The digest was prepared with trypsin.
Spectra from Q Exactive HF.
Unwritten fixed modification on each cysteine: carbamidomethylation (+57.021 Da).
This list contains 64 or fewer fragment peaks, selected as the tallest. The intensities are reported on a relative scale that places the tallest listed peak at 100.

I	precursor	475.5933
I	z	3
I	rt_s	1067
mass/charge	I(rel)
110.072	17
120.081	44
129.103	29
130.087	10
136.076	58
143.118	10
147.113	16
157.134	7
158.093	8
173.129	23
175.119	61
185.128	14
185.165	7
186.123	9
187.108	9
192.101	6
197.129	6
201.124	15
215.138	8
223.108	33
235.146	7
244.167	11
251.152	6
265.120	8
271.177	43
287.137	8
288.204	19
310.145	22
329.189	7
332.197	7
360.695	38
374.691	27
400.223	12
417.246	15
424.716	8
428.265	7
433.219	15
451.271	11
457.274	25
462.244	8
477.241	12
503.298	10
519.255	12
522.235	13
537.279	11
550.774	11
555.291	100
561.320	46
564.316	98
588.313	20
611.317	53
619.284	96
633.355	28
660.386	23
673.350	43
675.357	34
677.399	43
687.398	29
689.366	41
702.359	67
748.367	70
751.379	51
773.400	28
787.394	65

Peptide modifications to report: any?
No, there is none to report.

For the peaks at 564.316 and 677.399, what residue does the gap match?
The separation is 113.083, consistent with leucine or isoleucine (L/I) at residue mass 113.084.

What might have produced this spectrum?
LDRPEHLFIER [0.99]

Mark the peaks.
mz,ion
175.119,y1
417.246,y3
564.316,y4
677.399,y5
611.317,b5
374.691,b6++
158.093,y1-NH3
287.137,y2-NH3
400.223,y3-NH3
201.124,a2
110.072,immonium H
120.081,immonium F

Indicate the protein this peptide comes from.
Uncharacterized protein (PPAR00522_LOCUS979, A0A7S0UJL2, Polytomella parva), residues 367 to 377.

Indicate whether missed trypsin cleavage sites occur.
No missed sites.